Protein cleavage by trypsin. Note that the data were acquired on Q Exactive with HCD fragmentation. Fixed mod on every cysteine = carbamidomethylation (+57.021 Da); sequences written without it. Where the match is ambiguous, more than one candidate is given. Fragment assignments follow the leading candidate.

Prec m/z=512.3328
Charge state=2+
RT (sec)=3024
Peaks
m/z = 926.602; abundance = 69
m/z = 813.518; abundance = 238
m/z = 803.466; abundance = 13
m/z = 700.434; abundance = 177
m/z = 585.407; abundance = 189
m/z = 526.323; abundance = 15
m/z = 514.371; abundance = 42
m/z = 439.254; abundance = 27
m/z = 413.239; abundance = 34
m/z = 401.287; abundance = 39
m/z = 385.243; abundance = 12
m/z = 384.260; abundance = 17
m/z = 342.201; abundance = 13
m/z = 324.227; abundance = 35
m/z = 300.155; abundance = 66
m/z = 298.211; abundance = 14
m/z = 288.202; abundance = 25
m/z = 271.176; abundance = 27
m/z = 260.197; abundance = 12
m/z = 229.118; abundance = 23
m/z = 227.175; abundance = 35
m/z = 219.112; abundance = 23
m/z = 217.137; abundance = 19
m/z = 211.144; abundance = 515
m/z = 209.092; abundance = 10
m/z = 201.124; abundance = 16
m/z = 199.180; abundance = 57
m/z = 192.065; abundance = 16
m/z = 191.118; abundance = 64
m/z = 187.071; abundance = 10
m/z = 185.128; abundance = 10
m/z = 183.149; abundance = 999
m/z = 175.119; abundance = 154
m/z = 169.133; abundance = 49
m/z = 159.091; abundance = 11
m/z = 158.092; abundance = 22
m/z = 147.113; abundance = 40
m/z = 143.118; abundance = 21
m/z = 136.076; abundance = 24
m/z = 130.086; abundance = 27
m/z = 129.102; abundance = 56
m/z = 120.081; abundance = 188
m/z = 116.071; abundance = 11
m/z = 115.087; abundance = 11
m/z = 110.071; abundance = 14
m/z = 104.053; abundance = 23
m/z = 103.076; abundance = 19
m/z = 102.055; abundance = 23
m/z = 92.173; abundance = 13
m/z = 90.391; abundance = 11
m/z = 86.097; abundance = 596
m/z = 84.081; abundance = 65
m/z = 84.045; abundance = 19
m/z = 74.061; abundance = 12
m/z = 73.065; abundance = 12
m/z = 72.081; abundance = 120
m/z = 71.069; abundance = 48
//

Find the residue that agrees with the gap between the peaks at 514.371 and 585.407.
With a residue mass of 71.037, alanine (A) matches the gap of 71.036.

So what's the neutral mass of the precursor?
By the relation M = (m/z − 1.00728) × 2, M is 1022.651 Da.

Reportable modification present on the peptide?
Nope.

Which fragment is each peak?
86.097 is imm L/I, 158.092 is y1-17, 175.119 is y1, 183.149 is a2, 185.128 is internal AL, 187.071 is internal DA, 199.180 is internal LL-28, 201.124 is internal LD-28, 211.144 is b2, 227.175 is internal LL, 229.118 is internal LD, 271.176 is y2-17, 288.202 is y2, 298.211 is internal ALL, 300.155 is internal LDA, 324.227 is b3, 342.201 is internal LLD, 384.260 is y3-17, 401.287 is y3, 413.239 is internal LLDA, 439.254 is b4, 514.371 is y4, 585.407 is y5, 700.434 is y6, 813.518 is y7, 926.602 is y8

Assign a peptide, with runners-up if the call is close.
PLLDALLIR (0.99)

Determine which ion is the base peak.
m/z 183.149 is due to a2, that is, the first 2 residues (PL), charge 1+, minus CO.

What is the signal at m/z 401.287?
The annotation at m/z 401.287 is y3, which stands for the last 3 residues (LIR), charge 1+.

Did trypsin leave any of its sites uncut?
The peptide contains none.